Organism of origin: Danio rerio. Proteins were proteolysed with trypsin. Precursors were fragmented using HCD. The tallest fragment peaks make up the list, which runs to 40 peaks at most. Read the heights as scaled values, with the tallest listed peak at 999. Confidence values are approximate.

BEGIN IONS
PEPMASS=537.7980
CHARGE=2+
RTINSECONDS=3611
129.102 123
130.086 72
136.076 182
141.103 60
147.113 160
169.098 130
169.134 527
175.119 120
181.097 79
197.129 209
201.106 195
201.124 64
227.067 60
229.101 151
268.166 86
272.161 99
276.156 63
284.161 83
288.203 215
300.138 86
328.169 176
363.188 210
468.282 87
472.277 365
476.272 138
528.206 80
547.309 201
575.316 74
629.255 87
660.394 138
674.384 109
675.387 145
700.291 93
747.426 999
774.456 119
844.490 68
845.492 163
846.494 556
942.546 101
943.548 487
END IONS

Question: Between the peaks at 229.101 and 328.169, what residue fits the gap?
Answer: It works out to 99.068, which fits valine (V) (residue mass 99.068).

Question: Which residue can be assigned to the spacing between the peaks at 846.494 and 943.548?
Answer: A residue mass of 97.053, that of proline (P), matches the observed gap of 97.054.

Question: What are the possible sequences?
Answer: MPVSLALSEK (0.99)

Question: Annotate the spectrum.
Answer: 129.102 [y(1)-H2O]; 130.086 [y(1)-NH3]; 147.113 [y(1)]; 169.134 [internal PV-CO]; 197.129 [internal PV]; 201.106 [a(2)]; 201.124 [internal SL]; 229.101 [b(2)]; 272.161 [internal SLA]; 276.156 [y(2)]; 284.161 [internal PVS]; 328.169 [b(3)]; 363.188 [y(3)]; 468.282 [internal PVSLA]; 472.277 [y(9) 2+]; 476.272 [y(4)]; 547.309 [y(5)]; 660.394 [y(6)]; 747.426 [y(7)]; 846.494 [y(8)]; 943.548 [y(9)]

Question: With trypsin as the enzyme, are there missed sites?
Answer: None present.